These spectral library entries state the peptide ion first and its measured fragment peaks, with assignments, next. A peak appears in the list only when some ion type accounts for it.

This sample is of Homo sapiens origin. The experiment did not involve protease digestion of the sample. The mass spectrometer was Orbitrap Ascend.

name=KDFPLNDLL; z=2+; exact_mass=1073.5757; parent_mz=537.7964
  Peak m/z     Height      label
    120.08        227      Imm-F
    132.10        263         y1
    244.13         46         b2
    245.19         49         y2
    325.19         27    int PLN
    343.16         59    int LND
    373.19         35     b3-H2O
    391.20        137         b3
    440.21        168   int PLND
    488.25         61         b4
    601.33        204         b5
    684.40         52         y6
    812.40         35     b7-H2O
    813.38         43     b7-NH3
    830.41       1000         b7
    926.47         69     b8-NH3
    943.49        156         b8
END
How sure: high

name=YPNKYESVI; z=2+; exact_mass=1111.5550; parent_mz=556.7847
  Peak m/z     Height      label
    132.10        269         y1
    136.08        865      Imm-Y
    159.11        100  int SV-CO
    187.11         50     int SV
    212.10         57     int PN
    231.17        113         y2
    233.13        128         a2
    261.12        114         b2
    340.20         79    int PNK
    503.26        106         b4
    632.30         75  int PNKYE
    666.33         65         b5
    719.34         67 int PNKYES
    795.37        273         b6
    852.45        213         y7
    864.39        511     b7-H2O
    882.40        812         b7
    949.50       1000         y8
    953.47        936         a8
    963.46        361     b8-H2O
    981.47        960         b8
   1112.56        393       prec
END
How sure: high

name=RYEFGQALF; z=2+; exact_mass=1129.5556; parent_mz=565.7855
  Peak m/z     Height      label
    120.08        800      Imm-F
    136.08        670      Imm-Y
    166.09        660         y1
    279.17         63         y2
    327.16         44      b5^2+
    426.70         66      b7^2+
    449.22         69         b3
    596.29         53         b4
    653.31         56         b5
    781.36        434         b6
    824.40        377         a7
    852.40       1000         b7
    937.49        178         a8
    965.49        315         b8
END
How sure: high

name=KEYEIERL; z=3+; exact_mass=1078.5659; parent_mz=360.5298
  Peak m/z     Height      label
    132.10         35         y1
    136.08        214      Imm-Y
    200.12         22  y3-H2O^2+
    240.13        131     b2-H2O
    241.12         52     b2-NH3
    258.15        135         b2
    265.12         39  int EY-CO
    265.67         24      y4^2+
    268.14         57 int ER-H2O
    271.18         57     y2-NH3
    275.10         24 int EY-H2O
    286.15        179     int ER
    288.20        196         y2
    293.11         37     int EY
    399.24        177     y3-H2O
    403.20        113     b3-H2O
    404.18         25     b3-NH3
    417.25       1000         y3
    421.21        216         b3
    528.28         24   int EIER
    530.33        323         y4
    532.24        107     b4-H2O
    550.25        139         b4
    641.36        101     y5-H2O
END
How sure: high